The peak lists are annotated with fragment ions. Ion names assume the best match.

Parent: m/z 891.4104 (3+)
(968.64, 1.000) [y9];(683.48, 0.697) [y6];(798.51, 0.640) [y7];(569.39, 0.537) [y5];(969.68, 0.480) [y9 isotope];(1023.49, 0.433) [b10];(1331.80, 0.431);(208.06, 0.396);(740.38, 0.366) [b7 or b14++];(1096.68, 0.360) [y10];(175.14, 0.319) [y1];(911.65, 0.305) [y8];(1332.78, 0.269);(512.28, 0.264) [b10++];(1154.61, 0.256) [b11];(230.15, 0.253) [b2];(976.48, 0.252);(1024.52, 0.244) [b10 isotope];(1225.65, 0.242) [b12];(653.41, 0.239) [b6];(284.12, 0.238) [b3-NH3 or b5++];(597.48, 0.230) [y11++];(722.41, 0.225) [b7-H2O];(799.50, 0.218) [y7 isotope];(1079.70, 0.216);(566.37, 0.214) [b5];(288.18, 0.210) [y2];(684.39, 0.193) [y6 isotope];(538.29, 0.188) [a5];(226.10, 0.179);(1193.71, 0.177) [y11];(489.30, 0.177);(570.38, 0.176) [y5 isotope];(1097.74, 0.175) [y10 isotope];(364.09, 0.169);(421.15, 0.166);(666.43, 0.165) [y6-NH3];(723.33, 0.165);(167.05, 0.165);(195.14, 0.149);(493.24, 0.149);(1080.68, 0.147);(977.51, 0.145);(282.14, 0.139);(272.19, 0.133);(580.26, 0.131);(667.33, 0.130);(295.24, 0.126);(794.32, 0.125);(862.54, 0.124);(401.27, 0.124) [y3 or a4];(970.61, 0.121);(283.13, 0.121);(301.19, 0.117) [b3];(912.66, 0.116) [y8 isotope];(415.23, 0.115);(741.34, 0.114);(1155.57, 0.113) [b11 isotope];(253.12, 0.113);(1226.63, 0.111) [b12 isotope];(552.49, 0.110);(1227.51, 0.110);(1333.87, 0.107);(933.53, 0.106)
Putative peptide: TQAQHSSPGEMASS[+79.9663]PQGLDNPALLR (0.75); else TQAQHSSPGEMAS[+79.9663]SPQGLDNPALLR (0.25)
Too few site-determining ions to place the modification firmly.
Protein: Protein DDI1 homolog 2 (Ddi2, A2ADY9) | Protein positions: 115-139

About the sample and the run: Source organism: Mus musculus. These spectra were measured on Orbitrap Fusion Lumos. MS2 resolution: low (0.5 m/z tolerance).